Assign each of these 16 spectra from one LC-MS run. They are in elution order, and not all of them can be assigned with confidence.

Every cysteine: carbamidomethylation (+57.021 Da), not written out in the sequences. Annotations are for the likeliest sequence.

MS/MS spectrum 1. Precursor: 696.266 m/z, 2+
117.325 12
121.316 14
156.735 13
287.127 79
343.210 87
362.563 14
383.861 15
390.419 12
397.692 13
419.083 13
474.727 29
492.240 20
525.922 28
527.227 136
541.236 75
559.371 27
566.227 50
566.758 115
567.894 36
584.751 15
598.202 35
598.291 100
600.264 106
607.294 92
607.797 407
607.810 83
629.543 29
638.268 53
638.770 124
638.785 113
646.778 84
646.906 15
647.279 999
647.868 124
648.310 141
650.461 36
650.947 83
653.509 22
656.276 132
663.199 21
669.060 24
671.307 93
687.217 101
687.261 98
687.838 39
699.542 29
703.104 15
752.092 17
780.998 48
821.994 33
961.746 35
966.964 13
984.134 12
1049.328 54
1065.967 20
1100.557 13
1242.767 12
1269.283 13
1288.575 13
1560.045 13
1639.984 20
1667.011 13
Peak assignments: y3 (343.210), b9 (1049.328), y5-18 (648.310), parent-98^2+ (647.279), parent-18^2+ (687.261)
Possible peptides:
1. GGSGY(ph)HSRS(ph)PAR | long shot
2. GGS(ph)GY(ph)HSRSPAR | long shot
3. GGSGY(ph)HS(ph)RSPAR | long shot
4. GGS(ph)GYHSRS(ph)PAR | long shot
Measured neutral mass: 1390.517 Da

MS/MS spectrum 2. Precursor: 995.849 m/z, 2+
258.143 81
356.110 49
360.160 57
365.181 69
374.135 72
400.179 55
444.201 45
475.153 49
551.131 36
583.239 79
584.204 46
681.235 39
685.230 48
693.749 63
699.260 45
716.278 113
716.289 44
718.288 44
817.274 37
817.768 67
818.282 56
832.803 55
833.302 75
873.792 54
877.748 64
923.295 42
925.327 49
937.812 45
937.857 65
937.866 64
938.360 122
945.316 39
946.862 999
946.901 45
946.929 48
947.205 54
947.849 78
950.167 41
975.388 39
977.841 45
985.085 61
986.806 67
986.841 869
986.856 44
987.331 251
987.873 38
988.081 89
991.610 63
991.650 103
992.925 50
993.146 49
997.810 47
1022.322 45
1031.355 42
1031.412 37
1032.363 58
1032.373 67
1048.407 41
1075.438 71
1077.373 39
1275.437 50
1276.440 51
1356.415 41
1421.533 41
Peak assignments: y8 (1031.355), y10 (1275.437), y13^2+ (817.274), b6 (716.278), y2-18 (258.143), y9-98 (1048.407), y12-98 (1421.533), y14-98^2+ (832.803), b5-18 (583.239), b6-17 (699.260), b15-98^2+ (873.792), parent-98^2+ (946.862), parent-18^2+ (986.841), parent-17^2+ (987.331), y14-98^2+ 13C (833.302), y10 13C (1276.440)
Possible peptides:
1. EVENEDEDDDDS(ph)DKEK | very likely
Matched intensity: 52%
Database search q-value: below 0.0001
Measured neutral mass: 1989.683 Da

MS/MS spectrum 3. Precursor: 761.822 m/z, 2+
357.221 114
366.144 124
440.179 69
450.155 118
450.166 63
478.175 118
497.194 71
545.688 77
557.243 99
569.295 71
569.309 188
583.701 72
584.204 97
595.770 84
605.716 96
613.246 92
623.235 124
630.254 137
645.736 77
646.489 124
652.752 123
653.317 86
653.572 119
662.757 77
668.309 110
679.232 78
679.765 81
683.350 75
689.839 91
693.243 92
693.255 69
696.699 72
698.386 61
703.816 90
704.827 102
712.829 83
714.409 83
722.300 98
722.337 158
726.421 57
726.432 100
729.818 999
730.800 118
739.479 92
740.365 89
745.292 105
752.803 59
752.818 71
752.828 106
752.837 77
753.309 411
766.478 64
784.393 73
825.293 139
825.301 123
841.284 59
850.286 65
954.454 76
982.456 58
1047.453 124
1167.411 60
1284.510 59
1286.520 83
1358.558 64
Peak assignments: y5 (693.243), y9^2+ (583.701), b3 (357.221), b5 (569.309), b6 (683.350), y10-18^2+ (652.752), b9-64 (982.456), parent-98^2+ (712.829), parent-18^2+ (752.803), parent-17^2+ (753.309), y9^2+ 13C (584.204)
Possible peptides:
1. SIRPDNM(ox)SEY(ph)SK | likely
2. SIRPDNM(ox)S(ph)EYSK | long shot
3. SIRPDNM(ox)SEYS(ph)K | long shot
Measured neutral mass: 1521.629 Da

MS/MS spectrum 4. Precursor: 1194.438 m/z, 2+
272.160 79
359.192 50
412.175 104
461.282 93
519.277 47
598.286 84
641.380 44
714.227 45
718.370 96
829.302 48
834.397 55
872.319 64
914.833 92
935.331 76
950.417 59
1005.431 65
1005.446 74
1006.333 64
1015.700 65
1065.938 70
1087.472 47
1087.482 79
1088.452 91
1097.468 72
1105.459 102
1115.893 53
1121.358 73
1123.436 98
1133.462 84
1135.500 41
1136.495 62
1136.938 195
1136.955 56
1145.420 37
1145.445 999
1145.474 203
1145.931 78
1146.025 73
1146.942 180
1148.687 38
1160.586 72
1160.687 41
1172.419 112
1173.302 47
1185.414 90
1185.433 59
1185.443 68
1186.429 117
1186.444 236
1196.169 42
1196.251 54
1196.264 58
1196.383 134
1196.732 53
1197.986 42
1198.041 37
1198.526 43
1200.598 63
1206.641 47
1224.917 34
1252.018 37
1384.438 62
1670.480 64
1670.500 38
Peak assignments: y6 (718.370), y9 (1005.446), b4 (359.192), b8 (829.302), b15 (1670.500), y15-98^2+ (872.319), y17-18^2+ (1006.333), parent-98^2+ (1145.445), parent-18^2+ (1185.433)
Possible peptides:
1. TGVTSTS(ph)DS(ph)EEEGDDQEGEKK | toss-up
2. TGVTS(ph)TSDS(ph)EEEGDDQEGEKK | long shot
3. TGVTST(ph)SDS(ph)EEEGDDQEGEKK | long shot
4. T(ph)GVTSTSDS(ph)EEEGDDQEGEKK | long shot
Measured neutral mass: 2386.861 Da

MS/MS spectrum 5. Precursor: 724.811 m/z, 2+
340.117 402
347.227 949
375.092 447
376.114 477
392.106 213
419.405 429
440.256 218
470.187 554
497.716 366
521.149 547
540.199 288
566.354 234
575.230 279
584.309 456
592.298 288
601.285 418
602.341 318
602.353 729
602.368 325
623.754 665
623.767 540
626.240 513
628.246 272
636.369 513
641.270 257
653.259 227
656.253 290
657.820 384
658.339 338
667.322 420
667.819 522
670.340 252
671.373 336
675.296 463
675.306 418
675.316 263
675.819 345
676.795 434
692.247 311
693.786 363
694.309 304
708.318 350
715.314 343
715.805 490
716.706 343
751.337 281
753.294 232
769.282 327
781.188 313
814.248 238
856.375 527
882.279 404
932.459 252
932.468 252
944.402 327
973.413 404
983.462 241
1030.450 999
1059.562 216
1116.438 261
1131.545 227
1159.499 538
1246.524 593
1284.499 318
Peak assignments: y3 (347.227), y6 (602.353), y8 (856.375), y10 (1030.450), y11 (1159.499), y12 (1246.524), y12^2+ (623.767), y7-98 (671.373), y7-18 (751.337), y10-98 (932.468), b6-18 (575.230), b13-18 (1284.499), parent-98^2+ (675.819), parent-18^2+ (715.805)
Possible peptides:
1. TTSESSSS(ph)PSASLK | very likely
Matched intensity: 29%
Measured neutral mass: 1447.607 Da

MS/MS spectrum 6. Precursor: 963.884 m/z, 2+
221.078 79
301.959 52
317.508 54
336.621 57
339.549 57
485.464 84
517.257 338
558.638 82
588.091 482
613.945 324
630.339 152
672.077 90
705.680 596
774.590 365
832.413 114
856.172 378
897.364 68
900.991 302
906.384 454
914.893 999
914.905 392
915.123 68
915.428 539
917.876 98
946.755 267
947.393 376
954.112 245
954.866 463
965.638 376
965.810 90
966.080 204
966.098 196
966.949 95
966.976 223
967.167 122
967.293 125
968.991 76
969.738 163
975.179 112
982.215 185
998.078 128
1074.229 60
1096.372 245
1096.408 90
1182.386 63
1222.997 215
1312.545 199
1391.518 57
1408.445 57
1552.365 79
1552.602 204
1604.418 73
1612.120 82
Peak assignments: y5 (517.257), y6 (630.339), y14 (1552.602), b11 (1182.386), y12-17 (1391.518), parent-98^2+ (914.893), parent-18^2+ (954.866)
Possible peptides:
1. GSETGSET(ph)HESDLAPSDK | toss-up
2. GSETGSETHES(ph)DLAPSDK | long shot
Measured neutral mass: 1925.753 Da

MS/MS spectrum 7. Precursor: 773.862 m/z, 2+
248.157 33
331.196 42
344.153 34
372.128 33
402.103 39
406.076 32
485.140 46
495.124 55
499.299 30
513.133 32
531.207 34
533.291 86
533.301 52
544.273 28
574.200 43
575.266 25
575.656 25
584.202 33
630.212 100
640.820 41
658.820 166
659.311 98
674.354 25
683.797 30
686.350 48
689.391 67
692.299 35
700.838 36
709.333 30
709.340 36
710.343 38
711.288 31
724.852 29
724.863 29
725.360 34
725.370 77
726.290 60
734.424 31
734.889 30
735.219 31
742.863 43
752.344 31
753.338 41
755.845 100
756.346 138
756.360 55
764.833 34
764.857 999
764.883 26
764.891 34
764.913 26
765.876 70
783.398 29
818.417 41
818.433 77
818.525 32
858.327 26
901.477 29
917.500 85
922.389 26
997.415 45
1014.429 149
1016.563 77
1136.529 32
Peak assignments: y2 (248.157), y5 (533.291), y6 (689.391), y7 (818.433), y8 (917.500), y9 (1016.563), y11^2+ (658.820), y12^2+ (709.340), b5 (630.212), b7 (858.327), b8 (1014.429), y3-18 (331.196), y12-17^2+ (700.838), b4-18 (513.133), b6-18 (711.288), b8-17 (997.415), b12-17^2+ (692.299), parent-98^2+ (724.863), parent-18^2+ (764.857), internal TGY(ph) (402.103), parent-98^2+ 13C (725.360)
Possible peptides:
1. ETGY(ph)VVERPSTTK | near certain
Matched intensity: 55%
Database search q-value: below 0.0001
Measured neutral mass: 1545.709 Da

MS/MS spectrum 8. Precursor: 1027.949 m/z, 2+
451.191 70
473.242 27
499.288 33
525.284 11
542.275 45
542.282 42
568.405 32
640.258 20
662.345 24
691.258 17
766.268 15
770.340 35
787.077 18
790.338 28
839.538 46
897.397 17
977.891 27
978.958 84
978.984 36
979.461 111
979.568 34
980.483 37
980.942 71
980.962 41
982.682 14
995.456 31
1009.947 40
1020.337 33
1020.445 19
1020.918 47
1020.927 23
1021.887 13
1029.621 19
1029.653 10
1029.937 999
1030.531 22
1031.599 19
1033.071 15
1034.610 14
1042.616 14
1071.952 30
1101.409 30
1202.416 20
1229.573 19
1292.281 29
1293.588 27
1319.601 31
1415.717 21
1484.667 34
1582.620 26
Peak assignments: y6 (662.345), y9 (995.456), y14 (1582.620), b5 (640.258), y14-98 (1484.667), b5-98 (542.275), parent-98^2+ (978.958), parent-98^2+ 13C (979.461)
Possible peptides:
1. IACKS(ph)PPPESMDTPTSTR | toss-up
2. IACKSPPPES(ph)MDTPTSTR | long shot
Measured neutral mass: 2053.883 Da

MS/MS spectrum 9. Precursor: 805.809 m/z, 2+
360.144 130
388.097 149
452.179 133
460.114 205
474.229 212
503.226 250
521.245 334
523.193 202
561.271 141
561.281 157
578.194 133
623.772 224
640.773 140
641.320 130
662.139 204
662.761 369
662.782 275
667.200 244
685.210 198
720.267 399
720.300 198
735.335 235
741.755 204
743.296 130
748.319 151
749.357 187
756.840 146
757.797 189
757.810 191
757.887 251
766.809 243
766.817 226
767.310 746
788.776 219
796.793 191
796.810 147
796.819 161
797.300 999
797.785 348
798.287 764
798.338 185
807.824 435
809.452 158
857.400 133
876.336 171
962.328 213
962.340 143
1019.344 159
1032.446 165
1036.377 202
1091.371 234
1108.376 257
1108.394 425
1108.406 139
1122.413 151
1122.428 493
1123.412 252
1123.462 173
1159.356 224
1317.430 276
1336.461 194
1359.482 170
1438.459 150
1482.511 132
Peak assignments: y3 (503.226), y6 (962.328), y7 (1091.371), y10 (1482.511), y10^2+ (741.755), b8 (1108.394), y9-18 (1317.430), b9-18^2+ (667.200), parent-18^2+ (796.793), internal EY(ph)S (460.114)
Possible peptides:
1. KFEDEY(ph)SEY(ph)LK | very likely
Matched intensity: 15%
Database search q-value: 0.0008
Measured neutral mass: 1609.603 Da

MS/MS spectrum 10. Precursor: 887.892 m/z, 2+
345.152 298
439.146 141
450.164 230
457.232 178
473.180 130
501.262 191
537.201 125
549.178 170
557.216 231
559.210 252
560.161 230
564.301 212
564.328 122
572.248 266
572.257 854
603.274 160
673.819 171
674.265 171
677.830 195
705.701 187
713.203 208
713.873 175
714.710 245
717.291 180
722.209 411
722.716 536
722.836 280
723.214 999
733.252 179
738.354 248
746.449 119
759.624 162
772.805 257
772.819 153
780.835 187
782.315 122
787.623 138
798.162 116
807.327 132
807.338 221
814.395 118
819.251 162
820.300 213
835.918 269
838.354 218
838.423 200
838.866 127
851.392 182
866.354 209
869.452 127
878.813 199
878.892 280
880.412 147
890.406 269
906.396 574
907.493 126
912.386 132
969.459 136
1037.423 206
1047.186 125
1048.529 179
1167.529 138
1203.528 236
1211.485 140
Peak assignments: y6 (564.301), y7 (807.327), y8 (906.396), y11 (1203.528), y13^2+ (717.291), y15^2+ (838.354), b4 (457.232), b5 (572.257), b10 (1211.485), y14-18^2+ (772.805), parent-18^2+ (878.892)
Possible peptides:
1. VIEDDPEAVY(ph)TTTGGK | very likely
Matched intensity: 23%
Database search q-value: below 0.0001
Measured neutral mass: 1773.769 Da

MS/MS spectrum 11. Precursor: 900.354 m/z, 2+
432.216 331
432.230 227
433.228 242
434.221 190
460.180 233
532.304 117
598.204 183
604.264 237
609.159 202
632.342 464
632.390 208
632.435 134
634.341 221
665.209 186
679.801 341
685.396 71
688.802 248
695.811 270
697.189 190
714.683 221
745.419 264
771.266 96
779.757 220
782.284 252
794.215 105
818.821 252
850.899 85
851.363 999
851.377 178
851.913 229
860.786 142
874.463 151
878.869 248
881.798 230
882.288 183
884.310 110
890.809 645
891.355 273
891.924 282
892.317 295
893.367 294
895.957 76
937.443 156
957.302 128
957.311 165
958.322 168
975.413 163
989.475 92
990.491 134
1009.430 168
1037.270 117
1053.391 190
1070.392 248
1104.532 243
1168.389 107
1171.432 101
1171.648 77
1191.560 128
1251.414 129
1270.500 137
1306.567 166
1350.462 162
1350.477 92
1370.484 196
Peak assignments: y3 (432.216), y5 (632.342), y6 (745.419), y7 (874.463), y8 (989.475), y9 (1104.532), y10 (1191.560), y11 (1306.567), b4 (609.159), b9 (1168.389), y12-17^2+ (688.802), b8-18 (1037.270), b10-18 (1251.414), b11-18 (1350.477), parent-98^2+ (851.363), parent-18^2+ (891.355)
Possible peptides:
1. Y(ph)YSDSDDELTVEQR | toss-up
2. YYS(ph)DSDDELTVEQR | long shot
3. YY(ph)SDSDDELTVEQR | long shot
Measured neutral mass: 1798.693 Da

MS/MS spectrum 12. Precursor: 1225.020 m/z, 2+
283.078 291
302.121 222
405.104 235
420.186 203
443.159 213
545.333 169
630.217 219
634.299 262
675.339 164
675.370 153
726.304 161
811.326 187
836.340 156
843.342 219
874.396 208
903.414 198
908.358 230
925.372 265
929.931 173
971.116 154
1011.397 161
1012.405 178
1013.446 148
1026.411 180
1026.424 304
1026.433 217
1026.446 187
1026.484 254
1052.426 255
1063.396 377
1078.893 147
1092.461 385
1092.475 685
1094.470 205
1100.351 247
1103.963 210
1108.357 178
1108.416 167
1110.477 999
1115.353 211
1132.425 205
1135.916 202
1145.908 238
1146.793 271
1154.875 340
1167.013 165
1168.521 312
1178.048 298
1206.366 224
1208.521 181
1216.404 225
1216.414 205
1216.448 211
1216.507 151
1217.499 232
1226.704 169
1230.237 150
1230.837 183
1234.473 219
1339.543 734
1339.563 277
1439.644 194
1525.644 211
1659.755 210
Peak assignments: y6 (675.339), y9 (1026.424), y12 (1339.543), y14 (1525.644), b9 (1011.397), b10 (1110.477), y21-98^2+ (1094.470), b10-18 (1092.461), parent-17^2+ (1216.507), b9 13C (1012.405)
Possible peptides:
1. YLAEDSNMSVPSEPSS(ph)PQSSTR | toss-up
2. YLAEDSNMSVPSEPS(ph)SPQSSTR | long shot
Measured neutral mass: 2448.025 Da

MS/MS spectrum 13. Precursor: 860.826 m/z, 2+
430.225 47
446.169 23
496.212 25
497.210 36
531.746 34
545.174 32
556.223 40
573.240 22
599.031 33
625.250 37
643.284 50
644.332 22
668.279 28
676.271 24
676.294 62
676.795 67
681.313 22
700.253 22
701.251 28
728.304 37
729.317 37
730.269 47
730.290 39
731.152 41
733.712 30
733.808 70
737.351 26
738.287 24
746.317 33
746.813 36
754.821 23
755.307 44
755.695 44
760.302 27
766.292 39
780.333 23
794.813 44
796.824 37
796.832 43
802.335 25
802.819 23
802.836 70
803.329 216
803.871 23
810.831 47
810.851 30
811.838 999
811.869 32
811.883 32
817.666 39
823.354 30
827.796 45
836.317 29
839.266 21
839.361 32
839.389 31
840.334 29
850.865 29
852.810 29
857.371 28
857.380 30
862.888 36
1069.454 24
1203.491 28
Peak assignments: y4 (496.212), y5 (643.284), y6 (780.333), y11^2+ (676.294), y12^2+ (733.808), b12^2+ (730.269), parent-98^2+ (811.838), y11^2+ 13C (676.795)
Possible peptides:
1. SS(ph)DPWSNSHFPHEN | toss-up
2. S(ph)SDPWSNSHFPHEN | toss-up
Measured neutral mass: 1719.637 Da

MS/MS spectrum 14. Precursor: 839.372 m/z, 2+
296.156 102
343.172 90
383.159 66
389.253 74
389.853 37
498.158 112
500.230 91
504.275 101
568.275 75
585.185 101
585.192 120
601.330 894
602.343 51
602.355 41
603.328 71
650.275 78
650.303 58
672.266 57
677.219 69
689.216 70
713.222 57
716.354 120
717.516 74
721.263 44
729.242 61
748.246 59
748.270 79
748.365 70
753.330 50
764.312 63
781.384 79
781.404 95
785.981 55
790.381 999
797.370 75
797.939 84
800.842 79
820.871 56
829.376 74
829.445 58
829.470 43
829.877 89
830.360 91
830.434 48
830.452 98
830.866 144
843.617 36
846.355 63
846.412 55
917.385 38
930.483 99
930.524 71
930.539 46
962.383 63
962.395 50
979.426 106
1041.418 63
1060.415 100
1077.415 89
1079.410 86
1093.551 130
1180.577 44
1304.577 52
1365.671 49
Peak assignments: y3 (389.253), y4 (504.275), y5 (601.330), y6 (716.354), y7 (829.445), y8 (930.483), y9 (1093.551), y10 (1180.577), b4 (498.158), b5 (585.192), b6 (748.246), b8 (962.383), b9 (1077.415), b6-98 (650.275), b9-98 (979.426), parent-98^2+ (790.381), parent-18^2+ (830.360), parent-17^2+ (830.866)
Possible peptides:
1. SKS(ph)DSYTLDPDTLR | likely
2. S(ph)KSDSYTLDPDTLR | long shot
Measured neutral mass: 1676.729 Da

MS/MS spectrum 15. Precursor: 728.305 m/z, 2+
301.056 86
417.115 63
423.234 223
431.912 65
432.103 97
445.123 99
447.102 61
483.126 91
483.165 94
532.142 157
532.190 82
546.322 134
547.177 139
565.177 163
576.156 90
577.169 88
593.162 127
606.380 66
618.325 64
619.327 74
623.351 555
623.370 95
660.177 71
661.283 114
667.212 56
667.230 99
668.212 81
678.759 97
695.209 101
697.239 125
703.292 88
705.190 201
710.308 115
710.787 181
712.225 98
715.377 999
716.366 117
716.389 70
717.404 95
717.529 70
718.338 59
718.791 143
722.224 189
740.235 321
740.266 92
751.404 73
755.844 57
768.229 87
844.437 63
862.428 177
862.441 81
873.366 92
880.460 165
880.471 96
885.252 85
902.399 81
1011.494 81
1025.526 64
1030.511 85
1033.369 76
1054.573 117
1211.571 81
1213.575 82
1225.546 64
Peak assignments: y3 (423.234), y5 (623.351), y6 (751.404), y7 (880.460), y8 (1011.494), b4 (576.156), b5 (705.190), b8 (1033.369), y7-18 (862.441), a3 (417.115)
Possible peptides:
1. Y(ph)SNMEQSLFTR | likely
2. YS(ph)NMEQSLFTR | long shot
Measured neutral mass: 1454.595 Da

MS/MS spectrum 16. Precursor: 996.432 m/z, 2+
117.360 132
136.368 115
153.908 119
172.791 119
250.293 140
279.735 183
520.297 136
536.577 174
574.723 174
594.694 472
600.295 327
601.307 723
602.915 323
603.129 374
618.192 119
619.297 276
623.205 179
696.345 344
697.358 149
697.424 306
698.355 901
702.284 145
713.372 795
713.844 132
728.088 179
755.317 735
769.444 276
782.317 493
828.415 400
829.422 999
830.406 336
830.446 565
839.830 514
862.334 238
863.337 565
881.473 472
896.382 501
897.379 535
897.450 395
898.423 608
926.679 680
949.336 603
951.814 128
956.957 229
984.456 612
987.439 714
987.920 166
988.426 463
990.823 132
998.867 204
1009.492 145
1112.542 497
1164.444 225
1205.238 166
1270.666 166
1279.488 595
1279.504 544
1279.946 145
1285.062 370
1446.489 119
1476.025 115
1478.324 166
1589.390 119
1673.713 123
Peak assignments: y5 (619.297), y6 (862.334), y9 (1164.444), y10 (1279.488), y13^2+ (782.317), y14^2+ (839.830), y15^2+ (896.382), b6 (600.295), b7 (713.372), b8 (828.415), b7-17 (696.345), b9-17 (898.423), b10-18 (984.456), b11-18 (1112.542), parent-18^2+ (987.439), parent-17^2+ (987.920)
Possible peptides:
1. SLLDGNIDSSQY(ph)EDSLR | near certain
Matched intensity: 33%
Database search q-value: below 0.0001
Measured neutral mass: 1990.849 Da

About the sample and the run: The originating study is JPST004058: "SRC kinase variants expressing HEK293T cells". Sample organism: Homo sapiens. Conditions of this sample: strain: HEK293T; material: cell lysate; extract: TiO2 phosphopeptide enrichment. Digestion protease: trypsin.